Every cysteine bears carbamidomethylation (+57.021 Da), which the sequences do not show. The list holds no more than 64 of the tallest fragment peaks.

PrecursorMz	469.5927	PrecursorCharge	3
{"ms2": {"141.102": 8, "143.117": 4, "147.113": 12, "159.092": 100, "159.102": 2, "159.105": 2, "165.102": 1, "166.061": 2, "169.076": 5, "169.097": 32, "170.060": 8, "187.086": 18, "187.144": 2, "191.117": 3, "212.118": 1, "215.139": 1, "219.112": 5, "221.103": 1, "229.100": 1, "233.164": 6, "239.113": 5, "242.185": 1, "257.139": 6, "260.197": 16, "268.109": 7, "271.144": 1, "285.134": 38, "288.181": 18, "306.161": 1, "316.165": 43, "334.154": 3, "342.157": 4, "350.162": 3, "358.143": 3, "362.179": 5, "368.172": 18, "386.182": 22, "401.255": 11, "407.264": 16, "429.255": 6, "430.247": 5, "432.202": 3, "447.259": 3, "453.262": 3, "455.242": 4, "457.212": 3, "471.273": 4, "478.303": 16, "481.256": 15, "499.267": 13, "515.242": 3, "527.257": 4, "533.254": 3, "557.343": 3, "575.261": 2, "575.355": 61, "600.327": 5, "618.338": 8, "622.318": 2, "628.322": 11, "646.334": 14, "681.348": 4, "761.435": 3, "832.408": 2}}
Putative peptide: FHTIFWPAFLK
Certainty: confident, 99%
Mods: none; Formula: C74H99N15O13; Calculated mass: 1405.7547 Da; Mass error: +1.1 ppm; Explained intensity: 79%; Cleavages seen: 9 of 10; Protein: Methionine--tRNA ligase (metG, Q6MMA3); Position in protein: 297-307; Species: Bdellovibrio bacteriovorus; Measured neutral mass: 1405.756 Da; Order not shown by the fragments: F1-H2
Labelled peaks:
141.102 → internal PA-CO
147.113 → y1
159.092 → imm. W
169.097 → internal PA
187.144 → internal TI-CO
191.117 → internal AF-CO
215.139 → internal TI
219.112 → internal AF
221.103 → internal HT-H2O
239.113 → internal HT
242.185 → y2-H2O
257.139 → a2
260.197 → y2
285.134 → b2
288.181 → y5²⁺
306.161 → internal FW-CO
316.165 → internal PAF
334.154 → internal FW
368.172 → b3-H2O
386.182 → b3
407.264 → y3
471.273 → a4
478.303 → y4
481.256 → b4-H2O
499.267 → b4
575.355 → y5
618.338 → a5
628.322 → b5-H2O
646.334 → b5
761.435 → y6
832.408 → b6

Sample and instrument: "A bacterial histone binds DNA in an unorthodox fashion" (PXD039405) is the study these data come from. Conditions of this sample: organism: Bdellovibrio bacteriovorus; material: cells; extract: whole cell extract; method: Q Exactive, HCD, 120 min gradient. Protein cleavage by trypsin. MS2 fragmentation method: HCD.